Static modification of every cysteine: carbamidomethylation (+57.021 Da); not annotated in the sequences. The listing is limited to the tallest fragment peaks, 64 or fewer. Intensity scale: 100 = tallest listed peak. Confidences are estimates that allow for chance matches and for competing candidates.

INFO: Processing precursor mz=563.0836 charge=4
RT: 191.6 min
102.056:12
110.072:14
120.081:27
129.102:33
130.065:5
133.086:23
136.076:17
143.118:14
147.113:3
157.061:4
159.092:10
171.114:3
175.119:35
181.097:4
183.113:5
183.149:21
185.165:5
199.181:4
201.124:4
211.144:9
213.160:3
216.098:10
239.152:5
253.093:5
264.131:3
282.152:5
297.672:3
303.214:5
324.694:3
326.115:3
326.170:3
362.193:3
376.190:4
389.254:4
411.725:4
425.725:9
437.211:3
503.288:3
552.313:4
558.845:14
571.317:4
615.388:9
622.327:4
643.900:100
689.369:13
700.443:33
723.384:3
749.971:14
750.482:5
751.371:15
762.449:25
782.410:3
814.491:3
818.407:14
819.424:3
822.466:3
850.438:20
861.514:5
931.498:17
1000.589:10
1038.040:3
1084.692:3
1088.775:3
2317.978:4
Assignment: AKDHGLEVLGLVRVPLYTLR, probability 0.99
Mods: none | Elemental formula: C103H173N29O27 | Monoisotopic mass: 2248.3056 Da | Share of listed intensity explained: 64% | From protein: U8 snoRNA-decapping enzyme (NUDT16, Q96DE0) | Position in protein: 130-149 | Observed mass: 2248.305 Da
Identified fragments: imm E 102.056, imm H 110.072, imm Y 136.076, int. GL-28 143.118, int. GL 171.114, y1 175.119, b2-17 183.113, int. PL-28 183.149, int. VL-28 185.165, int. PL 211.144, int. VL 213.160, int. DH 253.093, y5-17^2+ 324.694, b7^2+ 376.190, y3 389.254, b8^2+ 425.725, int. HGLE 437.211, y4 552.313, y9^2+ 558.845, y10^2+ 615.388, b6 622.327, y11^2+ 643.900, y12^2+ 700.443, y13^2+ 749.971, b7 751.371, y6 762.449, y14^2+ 814.491, b8 850.438, y7 861.514, y8-17 1000.589

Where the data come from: The sample originates from Homo sapiens. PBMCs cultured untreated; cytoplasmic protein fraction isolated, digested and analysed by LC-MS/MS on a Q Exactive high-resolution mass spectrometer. Conditions of this sample: material: peripheral blood mononuclear cells; treatment: untreated control; extract: cytoplasmic proteins; method: LC-MS/MS, Q Exactive. Peptides were generated by digestion with trypsin. Precursor fragmentation: HCD.